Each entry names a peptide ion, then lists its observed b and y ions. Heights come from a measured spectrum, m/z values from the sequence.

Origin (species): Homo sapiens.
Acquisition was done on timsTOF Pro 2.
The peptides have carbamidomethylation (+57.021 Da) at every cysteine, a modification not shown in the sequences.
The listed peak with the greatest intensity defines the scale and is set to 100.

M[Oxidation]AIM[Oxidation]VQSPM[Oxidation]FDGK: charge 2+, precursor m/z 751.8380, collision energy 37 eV
204.134 58% (y2)
219.080 62% (b2)
319.161 100% (y3)
332.164 62% (b3)
466.230 80% (y4)
479.199 43% (b4)
578.268 74% (b5)
613.265 51% (y5)
706.326 66% (b6)
710.318 69% (y6)
793.358 62% (b7)
797.350 65% (y7)
925.408 57% (y8)
1024.477 37% (y9)
1171.512 31% (y10)
1284.596 7% (y11)

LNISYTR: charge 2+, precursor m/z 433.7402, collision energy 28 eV
228.134 9% (b2)
276.167 6% (y2)
341.218 11% (b3)
439.230 25% (y3)
526.262 100% (y4)
639.346 77% (y5)
753.389 52% (y6)

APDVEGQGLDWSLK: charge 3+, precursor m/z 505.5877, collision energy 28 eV
324.671 29% (y5²⁺)
347.229 30% (y3)
383.193 23% (b4)
512.235 28% (b5)
533.308 71% (y4)
569.257 30% (b6)
648.335 100% (y5)
697.315 22% (b7)
722.359 29% (y13²⁺)
754.337 27% (b8)
761.419 20% (y6)
818.441 22% (y7)
982.448 13% (b10)

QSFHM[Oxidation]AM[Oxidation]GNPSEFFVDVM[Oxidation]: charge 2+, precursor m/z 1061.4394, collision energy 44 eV
265.122 56% (y2)
380.149 70% (y3)
479.217 34% (y4)
626.285 53% (y5)
773.354 100% (y6)
865.333 38% (b7)
902.396 34% (y7)
1086.481 54% (y9)
1257.546 27% (y11)

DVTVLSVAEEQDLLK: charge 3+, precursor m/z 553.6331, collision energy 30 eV
215.103 93% (b2)
316.150 77% (b3)
415.219 97% (b4)
473.248 87% (y8²⁺)
488.308 64% (y4)
528.303 68% (b5)
616.366 100% (y5)
745.409 45% (y6)
874.452 96% (y7)
945.489 62% (y8)

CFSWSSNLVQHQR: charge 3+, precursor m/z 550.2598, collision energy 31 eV
440.236 78% (y3)
534.781 74% (y9²⁺)
568.295 68% (y4)
581.218 22% (b4)
667.363 47% (y5)
671.337 100% (y11²⁺)
780.448 50% (y6)
869.325 48% (b7)
894.490 38% (y7)
981.522 40% (y8)
1068.554 51% (y9)
1209.536 28% (b10)

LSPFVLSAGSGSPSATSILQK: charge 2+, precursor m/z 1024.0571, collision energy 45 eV
275.171 65% (y2)
445.245 31% (b4)
544.313 100% (b5)
588.372 69% (y5)
657.397 58% (b6)
689.419 62% (y6)
744.429 10% (b7)
760.456 65% (y7)
815.466 58% (b8)
1016.541 44% (b11)
1031.573 27% (y10)
1088.595 30% (y11)
1103.573 21% (b12)
1232.648 48% (y13)
1459.743 45% (b16)

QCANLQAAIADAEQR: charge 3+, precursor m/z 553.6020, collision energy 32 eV
252.132 8% (y4²⁺)
289.096 10% (b2)
360.134 16% (b3)
432.220 10% (y3)
474.177 31% (b4)
503.257 10% (y4)
587.261 15% (b5)
618.284 40% (y5)
689.321 100% (y6)
715.319 10% (b6)
786.356 8% (b7)
802.405 36% (y7)
857.393 12% (b8)
873.442 15% (y8)
944.480 24% (y9)
970.477 5% (b9)

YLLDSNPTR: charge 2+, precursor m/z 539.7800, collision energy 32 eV
373.219 41% (y3)
487.262 40% (y4)
505.266 3% (b4)
574.294 65% (y5)
592.298 34% (b5)
689.321 100% (y6)
706.341 25% (b6)
802.405 34% (y7)
803.393 50% (b7)
915.489 32% (y8)